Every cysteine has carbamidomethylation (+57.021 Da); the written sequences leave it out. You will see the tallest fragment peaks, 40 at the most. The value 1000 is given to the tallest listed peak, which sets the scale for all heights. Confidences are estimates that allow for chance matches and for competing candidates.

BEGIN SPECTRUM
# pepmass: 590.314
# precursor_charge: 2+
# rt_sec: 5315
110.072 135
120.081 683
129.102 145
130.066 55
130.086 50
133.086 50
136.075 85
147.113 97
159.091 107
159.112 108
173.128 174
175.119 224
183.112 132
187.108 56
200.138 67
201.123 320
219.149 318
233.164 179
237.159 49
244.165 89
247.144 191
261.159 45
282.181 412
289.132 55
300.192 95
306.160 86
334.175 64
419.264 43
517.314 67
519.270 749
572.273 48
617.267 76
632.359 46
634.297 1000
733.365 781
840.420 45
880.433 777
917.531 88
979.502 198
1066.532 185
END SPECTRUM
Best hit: LSVFVN[+0.9840]NMVR
Match probability: 0.95
Mods: deamidation on N6; Calculated monoisotopic mass: 1178.6118 Da; Backbone bonds with an ion: 7 of 9; From protein: Cathepsin F (CTSF, Q9UBX1); Location: 208-217; Species: Homo sapiens; Measured neutral mass: 1178.613 Da; Residues the ladder does not order: N7-V9
Assignments: 634.297 (y5); 733.365 (y6); 880.433 (y7); 519.270 (y4); 120.081 (F immonium); 282.181 (b3-H2O); 201.123 (b2); 219.149 (internal-VF-CO); 175.119 (y1); 979.502 (y8); 247.144 (internal-VF); 1066.532 (y9); 173.128 (a2); 183.112 (b2-H2O); 159.112 (internal-SV-CO); 300.192 (b3); 617.267 (y5-NH3); 334.175 (internal-SVF); 187.108 (internal-SV)

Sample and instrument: This sample is of Homo sapiens origin. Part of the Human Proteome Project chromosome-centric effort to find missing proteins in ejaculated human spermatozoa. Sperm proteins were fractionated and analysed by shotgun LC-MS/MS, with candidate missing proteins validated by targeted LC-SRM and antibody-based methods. Conditions of this sample: material: ejaculated spermatozoa. Proteins were proteolysed with trypsin. MS2 fragmentation method: HCD.